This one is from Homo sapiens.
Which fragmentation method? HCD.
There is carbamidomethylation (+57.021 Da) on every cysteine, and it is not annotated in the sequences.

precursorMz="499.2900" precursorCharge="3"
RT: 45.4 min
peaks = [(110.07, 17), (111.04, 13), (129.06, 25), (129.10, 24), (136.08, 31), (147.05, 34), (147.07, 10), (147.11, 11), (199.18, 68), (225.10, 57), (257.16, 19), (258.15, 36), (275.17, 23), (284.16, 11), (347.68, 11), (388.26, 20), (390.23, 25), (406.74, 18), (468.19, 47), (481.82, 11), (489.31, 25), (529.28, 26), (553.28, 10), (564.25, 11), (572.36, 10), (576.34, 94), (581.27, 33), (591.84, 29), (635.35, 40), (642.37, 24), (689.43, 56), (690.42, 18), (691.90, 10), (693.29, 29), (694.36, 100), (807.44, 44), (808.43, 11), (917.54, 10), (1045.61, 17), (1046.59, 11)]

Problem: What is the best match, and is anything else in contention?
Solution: LISHQDILSTIQK 99%

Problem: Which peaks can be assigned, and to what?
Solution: 110.07 is H immonium | 129.10 is y1-18 | 147.11 is y1 | 199.18 is a2 | 225.10 is internal SH | 257.16 is y2-18 | 258.15 is y2-17 | 275.17 is y2 | 347.68 is b6^2 | 388.26 is y3 | 468.19 is internal SHQD | 489.31 is y4 | 576.34 is y5 | 591.84 is y10^2 | 635.35 is y11^2 | 689.43 is y6 | 691.90 is y12^2 | 694.36 is b6 | 807.44 is b7 | 917.54 is y8 | 1045.61 is y9

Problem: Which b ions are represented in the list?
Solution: b6 and b7.

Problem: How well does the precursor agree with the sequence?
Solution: Theoretical m/z 499.2875; mass error +5.1 ppm.

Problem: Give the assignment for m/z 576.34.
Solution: The ion at m/z 576.34 is y5, corresponding to the last 5 residues (STIQK), charge 1+.